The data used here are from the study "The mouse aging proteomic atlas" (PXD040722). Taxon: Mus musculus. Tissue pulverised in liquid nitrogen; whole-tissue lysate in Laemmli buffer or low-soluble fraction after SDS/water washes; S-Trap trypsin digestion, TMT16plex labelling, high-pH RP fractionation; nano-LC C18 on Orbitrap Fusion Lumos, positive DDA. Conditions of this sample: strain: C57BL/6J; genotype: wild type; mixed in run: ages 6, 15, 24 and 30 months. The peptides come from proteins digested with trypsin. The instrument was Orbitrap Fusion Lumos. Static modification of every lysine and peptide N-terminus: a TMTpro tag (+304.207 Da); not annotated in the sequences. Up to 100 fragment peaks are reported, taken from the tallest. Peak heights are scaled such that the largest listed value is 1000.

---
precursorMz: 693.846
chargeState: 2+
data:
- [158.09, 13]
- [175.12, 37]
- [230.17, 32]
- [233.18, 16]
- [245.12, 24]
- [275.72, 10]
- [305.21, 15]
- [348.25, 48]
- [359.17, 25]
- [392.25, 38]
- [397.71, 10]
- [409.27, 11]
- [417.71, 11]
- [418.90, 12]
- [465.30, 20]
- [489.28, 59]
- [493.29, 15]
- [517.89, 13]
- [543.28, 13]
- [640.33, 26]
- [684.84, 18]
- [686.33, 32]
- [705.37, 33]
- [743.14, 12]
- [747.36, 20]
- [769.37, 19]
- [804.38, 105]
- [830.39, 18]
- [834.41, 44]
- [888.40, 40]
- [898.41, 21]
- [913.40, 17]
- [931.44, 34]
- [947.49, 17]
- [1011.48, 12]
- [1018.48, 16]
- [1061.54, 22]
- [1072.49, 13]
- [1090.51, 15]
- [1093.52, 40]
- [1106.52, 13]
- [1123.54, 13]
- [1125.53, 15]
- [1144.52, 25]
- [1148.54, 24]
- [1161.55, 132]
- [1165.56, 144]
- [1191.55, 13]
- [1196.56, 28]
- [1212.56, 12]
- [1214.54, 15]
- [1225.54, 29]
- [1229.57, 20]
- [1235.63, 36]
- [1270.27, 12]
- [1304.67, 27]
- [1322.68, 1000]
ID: STM(+15.99)Q(+0.98)ELNSR (90%)
PTMs: oxidation on M3 and deamidation on Q4 | Chemical formula: C49[13C]7H96N14[15N]2O22S | Calculated monoisotopic mass: 1385.6781 Da | Bond coverage: 8 of 8 | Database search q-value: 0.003 | Protein: Keratin, type I cytoskeletal 9 (KRT9, P35527) | Protein positions: 155-163 | Protein's organism: Homo sapiens | Measured neutral mass: 1385.677 Da | Order not fixed by the main ion series: none
Ion assignments: 489.28: y4; 834.41: b5-64; 392.25: b1; 175.12: y1; 931.44: y8-64; 705.37: b4-64; 640.33: b3; 359.17: y3-17; 245.12: y2-17; 1061.54: b7-64; 898.41: b5; 465.30: a2; 747.36: y6; 769.37: b4; 830.39: y7-64; 684.84: precursor-18^2+; 947.49: b6-64; 493.29: b2; 305.21: cleaved tag; 1125.53: b7; 158.09: y1-17; 1212.56: b8; 1011.48: b6